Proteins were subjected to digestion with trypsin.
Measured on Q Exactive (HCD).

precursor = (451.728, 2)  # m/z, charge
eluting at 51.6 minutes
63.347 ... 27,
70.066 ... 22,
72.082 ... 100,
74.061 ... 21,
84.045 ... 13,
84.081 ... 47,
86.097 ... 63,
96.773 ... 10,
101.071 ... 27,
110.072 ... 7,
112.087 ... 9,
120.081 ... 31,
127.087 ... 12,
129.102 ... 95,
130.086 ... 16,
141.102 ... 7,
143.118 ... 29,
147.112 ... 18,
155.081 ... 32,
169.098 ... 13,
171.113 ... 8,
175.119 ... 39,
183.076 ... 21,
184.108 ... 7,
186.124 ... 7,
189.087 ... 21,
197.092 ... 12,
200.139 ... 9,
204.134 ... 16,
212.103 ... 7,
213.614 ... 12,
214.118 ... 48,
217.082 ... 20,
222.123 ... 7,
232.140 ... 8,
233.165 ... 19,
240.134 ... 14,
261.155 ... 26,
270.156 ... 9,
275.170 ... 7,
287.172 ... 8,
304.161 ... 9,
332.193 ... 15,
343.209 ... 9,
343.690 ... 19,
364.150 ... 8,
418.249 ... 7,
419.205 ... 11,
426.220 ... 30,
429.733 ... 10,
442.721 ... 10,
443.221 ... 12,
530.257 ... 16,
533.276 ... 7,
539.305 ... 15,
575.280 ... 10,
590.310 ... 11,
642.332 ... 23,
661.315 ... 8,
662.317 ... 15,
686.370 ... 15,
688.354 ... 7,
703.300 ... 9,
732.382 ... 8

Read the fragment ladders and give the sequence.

With m/z 451.728 and charge 2+, the precursor has a neutral mass of 901.441 Da.

Series: y; read from: C-terminus; start: water plus a proton (19.018):
y1 175.119: +156.101 = R
y2 232.140: +57.021 = G
y3 426.220: +194.080 = H(+57.02)
y4 539.305: +113.085 = L/I
y5 686.370: +147.065 = F
The last y ion falls 216.08 short of MH+, which corresponds to a gap (could be D + T, or E + S, in either order)

Start at 1.007 (a proton) and follow the b series from the N-terminus:
b2 217.082: +216.075 = a gap (could be D + T, or E + S, in either order)
b3 364.150: +147.068 = F

Combined: (216.075 Da)FLH[Carbamidomethyl]GR. These steps give only the mass of each gap. Each L may be isoleucine.

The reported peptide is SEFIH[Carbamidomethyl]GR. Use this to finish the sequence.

SE weighs 216.075, for the gap of 216.075.
Total: 901.441 Da calculated, 901.441 Da from the precursor.

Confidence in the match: 90%
Annotated peaks: 84.045 Imm-E-H2O | 86.097 Imm-L/I | 110.072 Imm-H | 112.087 Imm-R-NH3 | 120.081 Imm-F | 175.119 y1 | 189.087 a2 | 217.082 b2 | 232.140 y2 | 270.156 y4^2 | 343.690 y5^2 | 364.150 b3 | 426.220 y3 | 442.721 prec-H2O^2 | 539.305 y4 | 686.370 y5